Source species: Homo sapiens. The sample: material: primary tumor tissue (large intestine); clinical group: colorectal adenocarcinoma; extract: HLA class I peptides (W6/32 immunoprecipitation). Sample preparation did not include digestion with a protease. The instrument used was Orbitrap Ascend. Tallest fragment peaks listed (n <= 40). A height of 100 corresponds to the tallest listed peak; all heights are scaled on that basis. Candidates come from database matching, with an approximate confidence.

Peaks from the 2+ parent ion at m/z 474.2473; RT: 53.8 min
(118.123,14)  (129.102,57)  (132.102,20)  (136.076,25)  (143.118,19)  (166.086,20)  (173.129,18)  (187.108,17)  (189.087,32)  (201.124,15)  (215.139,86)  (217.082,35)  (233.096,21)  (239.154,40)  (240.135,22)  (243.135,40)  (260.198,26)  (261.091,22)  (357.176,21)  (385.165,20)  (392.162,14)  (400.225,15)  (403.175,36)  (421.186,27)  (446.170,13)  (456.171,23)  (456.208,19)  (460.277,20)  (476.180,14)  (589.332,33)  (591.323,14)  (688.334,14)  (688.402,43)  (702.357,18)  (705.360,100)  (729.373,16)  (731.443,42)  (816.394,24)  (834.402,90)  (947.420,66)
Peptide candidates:
* IENMAEKL, 90%
* LENPKM(+15.99)SL, 10%
More than one peptide fits the precursor and some of the fragments.
Mods: none | Theoretical neutral mass: 946.4794 Da | Cleavages seen: 6 of 7 | Neutral mass: 946.480 Da | Order not shown by the fragments: A5-E6
Marked peaks (best match):
(118.123,14)(?)  (129.102,57)(?)  (132.102,20)(y1)  (136.076,25)(?)  (143.118,19)(?)  (166.086,20)(?)  (173.129,18)(?)  (187.108,17)(?)  (189.087,32)(?)  (201.124,15)(?)  (215.139,86)(a2)  (217.082,35)(?)  (233.096,21)(?)  (239.154,40)(?)  (240.135,22)(?)  (243.135,40)(b2)  (260.198,26)(y2)  (261.091,22)(?)  (357.176,21)(b3)  (385.165,20)(?)  (392.162,14)(?)  (400.225,15)(?)  (403.175,36)(?)  (421.186,27)(?)  (446.170,13)(int ENMA)  (456.171,23)(?)  (456.208,19)(?)  (460.277,20)(y4)  (476.180,14)(?)  (589.332,33)(?)  (591.323,14)(y5)  (688.334,14)(y6-NH3)  (688.402,43)(?)  (702.357,18)(?)  (705.360,100)(y6)  (729.373,16)(?)  (731.443,42)(?)  (816.394,24)(b7)  (834.402,90)(y7)  (947.420,66)(?)